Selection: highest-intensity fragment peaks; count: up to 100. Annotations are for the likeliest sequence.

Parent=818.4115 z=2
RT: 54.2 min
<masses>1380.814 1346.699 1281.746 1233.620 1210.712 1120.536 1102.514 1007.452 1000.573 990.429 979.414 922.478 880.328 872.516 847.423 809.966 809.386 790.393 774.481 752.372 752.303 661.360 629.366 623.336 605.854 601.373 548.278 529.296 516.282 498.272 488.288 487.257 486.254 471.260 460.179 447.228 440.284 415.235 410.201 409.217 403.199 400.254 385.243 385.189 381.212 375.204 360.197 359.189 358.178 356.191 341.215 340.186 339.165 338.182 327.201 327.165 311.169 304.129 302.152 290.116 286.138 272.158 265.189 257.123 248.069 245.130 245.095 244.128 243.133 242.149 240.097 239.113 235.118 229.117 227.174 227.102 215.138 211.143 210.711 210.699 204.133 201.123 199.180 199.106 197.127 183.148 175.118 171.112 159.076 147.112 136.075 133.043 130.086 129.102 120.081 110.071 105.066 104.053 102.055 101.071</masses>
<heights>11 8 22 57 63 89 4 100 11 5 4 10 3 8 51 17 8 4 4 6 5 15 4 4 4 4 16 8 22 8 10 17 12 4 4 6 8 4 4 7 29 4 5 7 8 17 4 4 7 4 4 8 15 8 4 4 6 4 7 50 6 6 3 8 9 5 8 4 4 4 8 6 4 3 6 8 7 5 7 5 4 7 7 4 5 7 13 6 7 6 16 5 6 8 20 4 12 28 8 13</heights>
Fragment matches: immonium E = 102.055; immonium M = 104.053; immonium C(cam) = 133.043; b2+ = 159.076; y1+ = 175.118; internal IT-H2O = 197.127; internal IL-CO = 199.180; internal IT = 215.138; internal IL = 227.174; internal EI = 243.133; internal MI = 245.130; b3+ = 290.116; internal GMI = 302.152; y3+ = 360.197; a4+ = 375.204; b4-H2O+ = 385.189; b4+ = 403.199; internal GMIL = 415.235; y4+ = 447.228; a5+ = 488.288; b5-H2O+ = 498.272; b5+ = 516.282; y5+ = 548.278; a6+ = 601.373; b6+ = 629.366; y6+ = 661.360; y8+ = 847.423; y9-NH3+ = 990.429; y9+ = 1007.452; y10+ = 1120.536; y11+ = 1233.620; y12+ = 1346.699
Peptide: TGMILLC[+57.0215]GEITSNAR (99%)
PTMs: carbamidomethylation on C7 | Mass error: -2.2 ppm | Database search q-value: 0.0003 | Observed mass: 1634.808 Da | Order taken from the database: T1-G2, G8-E9, N13-A14
Likely also present: QQVAPLQATEVAIIR (2+, m/z 818.97): b2+ = 257.123; b3+ = 356.191; y8+ = 872.516; y9+ = 1000.573; y11+ = 1210.712; y12+ = 1281.746; y13+ = 1380.814

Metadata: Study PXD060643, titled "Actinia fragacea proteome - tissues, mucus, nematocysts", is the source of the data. Species sampled: Actinia fragacea. Recorded for this sample: extract: SDT buffer protein extract, trypsin digest. The proteins were cleaved with trypsin. The experiment used Q Exactive HF as its mass spectrometer.